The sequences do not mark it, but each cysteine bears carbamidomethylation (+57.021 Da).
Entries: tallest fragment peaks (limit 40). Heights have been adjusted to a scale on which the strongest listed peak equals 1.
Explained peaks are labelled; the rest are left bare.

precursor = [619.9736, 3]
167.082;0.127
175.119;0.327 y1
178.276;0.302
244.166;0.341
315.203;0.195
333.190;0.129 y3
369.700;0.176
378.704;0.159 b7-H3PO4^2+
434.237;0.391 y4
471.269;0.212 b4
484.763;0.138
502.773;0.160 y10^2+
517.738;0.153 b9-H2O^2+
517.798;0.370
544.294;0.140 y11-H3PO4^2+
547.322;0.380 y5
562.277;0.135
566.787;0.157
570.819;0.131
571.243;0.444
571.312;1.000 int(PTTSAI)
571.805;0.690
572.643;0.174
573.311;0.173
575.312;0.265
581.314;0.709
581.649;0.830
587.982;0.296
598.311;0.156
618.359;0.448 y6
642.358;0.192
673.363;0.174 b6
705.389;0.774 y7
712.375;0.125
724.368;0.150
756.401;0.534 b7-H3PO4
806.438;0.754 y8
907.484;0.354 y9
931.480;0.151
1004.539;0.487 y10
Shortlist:
1. RKADTTT(ph)PTTSAITASR, probability 0.90
PTMs: phosphorylation on T7 | Formula: C72H129N24O31P | Calculated monoisotopic mass: 1856.8993 Da | Precursor mass error: -0.2 ppm | Explained intensity: 51%

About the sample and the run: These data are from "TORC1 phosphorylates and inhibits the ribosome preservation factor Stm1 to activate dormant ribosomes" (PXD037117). The study's record names Saccharomyces cerevisiae and Homo sapiens. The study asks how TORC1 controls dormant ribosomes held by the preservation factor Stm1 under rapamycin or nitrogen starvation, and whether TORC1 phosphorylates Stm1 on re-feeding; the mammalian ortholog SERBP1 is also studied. The sample: extract: phosphopeptides (Fe(III)-IMAC enrichment). Instrument of acquisition: Orbitrap Fusion Lumos.